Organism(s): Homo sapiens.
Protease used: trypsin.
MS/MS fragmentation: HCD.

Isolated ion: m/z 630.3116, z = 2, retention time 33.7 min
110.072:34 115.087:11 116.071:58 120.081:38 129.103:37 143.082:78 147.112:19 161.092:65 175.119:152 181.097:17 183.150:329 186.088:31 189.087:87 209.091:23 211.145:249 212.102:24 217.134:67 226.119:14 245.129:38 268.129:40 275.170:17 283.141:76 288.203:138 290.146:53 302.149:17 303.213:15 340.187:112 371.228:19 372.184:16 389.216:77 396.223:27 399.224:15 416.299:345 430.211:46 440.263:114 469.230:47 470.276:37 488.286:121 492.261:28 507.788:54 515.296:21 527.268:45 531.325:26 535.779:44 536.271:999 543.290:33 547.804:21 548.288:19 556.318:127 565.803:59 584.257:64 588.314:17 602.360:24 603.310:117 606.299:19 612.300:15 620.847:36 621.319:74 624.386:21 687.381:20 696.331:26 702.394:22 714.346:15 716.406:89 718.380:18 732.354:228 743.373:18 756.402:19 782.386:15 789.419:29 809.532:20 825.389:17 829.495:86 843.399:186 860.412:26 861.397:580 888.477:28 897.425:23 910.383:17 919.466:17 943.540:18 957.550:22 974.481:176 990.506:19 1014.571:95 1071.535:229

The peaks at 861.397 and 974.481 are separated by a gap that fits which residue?
The separation is 113.084, consistent with leucine or isoleucine (L/I) at residue mass 113.084.

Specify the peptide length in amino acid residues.
The peptide is 11 residues long.

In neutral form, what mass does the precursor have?
The expression (m/z − 1.00728) × 2 evaluates to 1258.609 Da.

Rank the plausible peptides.
STPLEEN(deam)VVDR
Est. probability: 99%

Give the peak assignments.
161.09	a2
175.12	y1
183.15	PL-CO internal
189.09	b2
211.15	PL internal
268.13	b3-H2O
290.15	y2
340.19	PLE internal
371.23	a4
372.18	y3-NH3
389.22	y3
399.22	b4
469.23	PLEE internal
470.28	y4-H2O
488.29	y4
527.27	y9-H2O 2+
536.27	y9 2+
584.26	PLEEN(deam) internal
603.31	y5
714.35	y6-H2O
732.35	y6
861.40	y7
974.48	y8
1071.54	y9

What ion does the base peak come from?
That peak, m/z 536.271, is y9 2+: the last 9 residues (PLEENVVDR), charge 2+.

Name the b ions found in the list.
b2 and b4.

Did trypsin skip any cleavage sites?
The peptide contains none.

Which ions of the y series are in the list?
y1, y2, y3, y4, y5, y6, y7, y8 and y9.